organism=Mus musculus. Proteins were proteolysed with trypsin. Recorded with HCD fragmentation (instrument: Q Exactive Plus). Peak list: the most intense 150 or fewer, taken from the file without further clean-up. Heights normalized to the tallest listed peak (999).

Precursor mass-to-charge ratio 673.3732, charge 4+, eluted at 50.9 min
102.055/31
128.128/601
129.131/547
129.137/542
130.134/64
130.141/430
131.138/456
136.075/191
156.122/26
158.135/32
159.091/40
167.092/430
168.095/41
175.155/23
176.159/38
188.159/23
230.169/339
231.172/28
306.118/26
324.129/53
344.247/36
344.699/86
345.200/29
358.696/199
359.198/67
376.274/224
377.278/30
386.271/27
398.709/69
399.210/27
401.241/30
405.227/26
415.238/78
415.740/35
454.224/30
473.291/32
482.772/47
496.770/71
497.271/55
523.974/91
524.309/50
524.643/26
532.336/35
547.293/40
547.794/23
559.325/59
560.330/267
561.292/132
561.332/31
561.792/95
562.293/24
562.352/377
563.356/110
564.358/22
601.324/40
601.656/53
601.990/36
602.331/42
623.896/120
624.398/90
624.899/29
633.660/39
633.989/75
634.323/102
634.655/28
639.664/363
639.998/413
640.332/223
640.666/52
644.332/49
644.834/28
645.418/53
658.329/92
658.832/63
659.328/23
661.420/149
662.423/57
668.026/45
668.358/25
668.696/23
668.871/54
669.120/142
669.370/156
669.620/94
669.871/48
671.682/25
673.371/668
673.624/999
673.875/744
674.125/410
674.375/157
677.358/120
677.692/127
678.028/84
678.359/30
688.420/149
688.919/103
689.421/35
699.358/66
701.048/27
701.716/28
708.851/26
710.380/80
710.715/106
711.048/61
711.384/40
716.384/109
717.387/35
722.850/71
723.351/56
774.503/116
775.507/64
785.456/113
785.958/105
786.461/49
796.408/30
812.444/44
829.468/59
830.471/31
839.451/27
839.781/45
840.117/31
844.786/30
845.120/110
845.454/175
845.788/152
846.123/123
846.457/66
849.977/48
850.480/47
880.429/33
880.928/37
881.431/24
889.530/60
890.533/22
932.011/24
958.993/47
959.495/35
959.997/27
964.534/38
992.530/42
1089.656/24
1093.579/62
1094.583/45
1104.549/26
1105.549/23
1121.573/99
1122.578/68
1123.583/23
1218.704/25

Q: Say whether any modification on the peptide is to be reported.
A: Yes, list a TMT 6/10/11-plex tag on the N-terminus, carbamidomethylation on H9, a TMT 6/10/11-plex tag on K11 and a TMT 6/10/11-plex tag on K16.

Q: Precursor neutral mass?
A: 2689.464 Da, obtained as 4 × (m/z − 1.00728).

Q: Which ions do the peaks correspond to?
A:
* 376.274 = y1 +K(tmt)
* 562.352 = y2 +W
* 661.420 = y3 +V
* 774.503 = y4 +L
* 889.530 = y5 +D
* 623.896 = y6++ +K(tmt)
* 688.420 = y7++ +E
* 785.456 = y8++ +H(cam)
* 523.974 = y8+++
* 849.977 = y9++ +E
* 386.271 = b1 +(tmt)-R
* 716.384 = b5
* 358.696 = b5++
* 829.468 = b6 +L
* 415.238 = b6++
* 992.530 = b7 +Y
* 496.770 = b7++
* 1121.573 = b8 +E
* 561.292 = b8++
* 658.329 = b9++ +H(cam)
* 722.850 = b10++ +E
* 601.324 = b11+++ +K(tmt)
* 958.993 = b12++ +D
* 639.664 = b12+++
* 677.358 = b13+++ +L
* 710.380 = b14+++ +V
* 699.358 = b5-NH3
* 812.444 = b6-NH3
* 1104.549 = b8-NH3
* 964.534 = a7
* 1093.579 = a8
* 668.871 = precursor-H2O++++
* 669.120 = precursor-NH3++++
* 673.371 = precursor++++
* 306.118 = int. EH(cam)-H2O
* 324.129 = int. EH(cam)
* 473.291 = int. K(tmt)D
* 602.331 = int. EK(tmt)D
* 796.408 = int. H(cam)EK(tmt)D
* 102.055 = Imm-E
* 136.075 = Imm-Y
* 159.091 = Imm-W
* 230.169 = whole tag
* 128.128 = reporter ion
* 129.131 = reporter ion
* 129.137 = reporter ion
* 130.134 = reporter ion
* 130.141 = reporter ion
* 131.138 = reporter ion
* 231.172 = whole tag isotope
* 359.198 = b5++ isotope
* 377.278 = y1 isotope
* 415.740 = b6++ isotope
* 497.271 = b7++ isotope
* 524.309 = y8+++ isotope
* 524.643 = y8+++ 2nd isotope
* 561.792 = b8++ isotope
* 562.293 = b8++ 2nd isotope
* 563.356 = y2 isotope
* 564.358 = y2 2nd isotope
* 601.656 = b11+++ isotope
* 601.990 = b11+++ 2nd isotope
* 624.398 = y6++ isotope
* 624.899 = y6++ 2nd isotope
* 639.998 = b12+++ isotope
* 640.332 = b12+++ 2nd isotope
* 640.666 = b12+++ 3rd isotope
* 658.832 = b9++ isotope
* 659.328 = b9++ 2nd isotope
* 662.423 = y3 isotope
* 669.370 = precursor-NH3++++ isotope
* 669.620 = precursor-NH3++++ 2nd isotope
* 669.871 = precursor-NH3++++ 3rd isotope
* 673.624 = precursor++++ isotope
* 673.875 = precursor++++ 2nd isotope
* 674.125 = precursor++++ 3rd isotope
* 677.692 = b13+++ isotope
* 678.028 = b13+++ 2nd isotope
* 678.359 = b13+++ 3rd isotope
* 688.919 = y7++ isotope
* 689.421 = y7++ 2nd isotope
* 710.715 = b14+++ isotope
* 711.048 = b14+++ 2nd isotope
* 711.384 = b14+++ 3rd isotope
* 717.387 = b5 isotope
* 723.351 = b10++ isotope
* 775.507 = y4 isotope
* 785.958 = y8++ isotope
* 786.461 = y8++ 2nd isotope
* 830.471 = b6 isotope
* 850.480 = y9++ isotope
* 890.533 = y5 isotope
* 959.495 = b12++ isotope
* 959.997 = b12++ 2nd isotope
* 1094.583 = a8 isotope
* 1105.549 = b8-NH3 isotope
* 1122.578 = b8 isotope
* 1123.583 = b8 2nd isotope

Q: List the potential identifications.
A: {"(tmt)-RGSGELYEH(cam)EK(tmt)DLVWK(tmt)": "90%"}

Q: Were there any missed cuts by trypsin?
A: The missed-cleavage count is 2, with no cut after R1 and K11.

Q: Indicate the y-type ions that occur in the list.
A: y1, y2, y3, y4, y5, y6, y7, y8 and y9.

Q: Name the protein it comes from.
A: Phosphatidylinositol 4,5-bisphosphate 3-kinase catalytic subunit delta isoform (Pik3cd, O35904), residues 517 to 532; number of other genes with the same peptide: 1.

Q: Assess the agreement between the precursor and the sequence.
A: The theoretical m/z is 673.3772, which gives an error of -5.9 ppm.